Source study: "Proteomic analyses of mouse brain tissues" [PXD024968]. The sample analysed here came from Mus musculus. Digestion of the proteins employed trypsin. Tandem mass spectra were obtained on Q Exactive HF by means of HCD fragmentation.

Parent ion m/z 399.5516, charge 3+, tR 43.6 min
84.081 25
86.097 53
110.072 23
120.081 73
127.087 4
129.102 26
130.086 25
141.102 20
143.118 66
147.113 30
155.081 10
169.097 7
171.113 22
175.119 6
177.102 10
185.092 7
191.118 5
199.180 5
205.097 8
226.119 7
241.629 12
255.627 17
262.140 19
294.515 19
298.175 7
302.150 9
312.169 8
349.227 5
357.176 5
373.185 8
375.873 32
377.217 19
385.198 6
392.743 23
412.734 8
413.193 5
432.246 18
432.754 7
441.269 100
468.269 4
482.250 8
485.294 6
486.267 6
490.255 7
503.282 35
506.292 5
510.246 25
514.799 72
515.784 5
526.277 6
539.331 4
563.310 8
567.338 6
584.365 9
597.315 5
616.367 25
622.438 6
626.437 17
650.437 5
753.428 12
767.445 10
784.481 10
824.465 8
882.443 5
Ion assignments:
- 147.113: y1 +K
- 262.140: y2 +D
- 432.246: y4 +GL
- 503.282: y5 +A
- 616.367: y6 +L
- 753.428: y7 +H
- 377.217: y7^2+
- 824.465: y8 +A
- 412.734: y8^2+
- 486.267: y9^2+ +F
- 563.310: y11^2+ +PG
- 375.873: y11^3+
- 169.097: b2 +AP
- 226.119: b3 +G
- 373.185: b4 +F
- 129.102: y1-18
- 130.086: y1-17
- 141.102: a2
- 302.150: PGF internal
- 357.176: AGLD internal
- 413.193: GFAH internal
- 510.246: PGFAH internal
- 84.081: Imm-K-17
- 86.097: Imm-L/I
- 110.072: Imm-H
- 120.081: Imm-F
Possible sequences:
- APGFAHLAGLDK 0.99
Modified residues: none
Molecular formula: C55H85N15O15
Calculated monoisotopic mass: 1195.6350 Da
Intensity explained: 50%
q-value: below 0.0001
Measured neutral mass: 1195.633 Da